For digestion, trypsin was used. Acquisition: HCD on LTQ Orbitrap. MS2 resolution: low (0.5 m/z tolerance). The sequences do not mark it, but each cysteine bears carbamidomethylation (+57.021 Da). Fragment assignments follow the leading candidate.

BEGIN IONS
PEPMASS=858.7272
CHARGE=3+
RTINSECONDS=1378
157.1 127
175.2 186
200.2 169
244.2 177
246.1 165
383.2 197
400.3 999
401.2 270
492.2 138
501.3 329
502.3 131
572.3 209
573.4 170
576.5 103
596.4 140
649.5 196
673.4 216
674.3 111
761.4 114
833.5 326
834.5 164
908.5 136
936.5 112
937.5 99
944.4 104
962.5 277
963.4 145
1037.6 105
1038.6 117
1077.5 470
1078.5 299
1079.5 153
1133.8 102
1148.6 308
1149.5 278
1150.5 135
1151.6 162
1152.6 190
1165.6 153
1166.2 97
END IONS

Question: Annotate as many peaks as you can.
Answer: 157.1 [y1-H2O]; 175.2 [y1]; 246.1 [b3]; 383.2 [y3-NH3]; 400.3 [y3]; 401.2 [y3 M+1]; 501.3 [y4]; 502.3 [y4 M+1]; 572.3 [y5]; 576.5 [b12++]; 596.4 [b6]; 673.4 [y6]; 674.3 [y6 M+1]; 833.5 [y7]; 834.5 [y7 M+1]; 908.5 [a10]; 936.5 [b10]; 944.4 [y8-H2O]; 962.5 [y8]; 963.4 [y8 M+1]; 1037.6 [b11]; 1077.5 [y9]; 1078.5 [y9 M+1]; 1148.6 [y10]; 1149.5 [y10 M+1]; 1151.6 [b12]

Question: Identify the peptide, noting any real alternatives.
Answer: SGTPPRPGSVTNM(+15.99)QADECTATPQR
Chance of being right: 0.99

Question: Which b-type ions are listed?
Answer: b3, b6, b10, b11 and b12.

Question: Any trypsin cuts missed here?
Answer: None present.

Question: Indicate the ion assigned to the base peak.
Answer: The peak at m/z 400.3 is y3: the last 3 residues (PQR), charge 1+.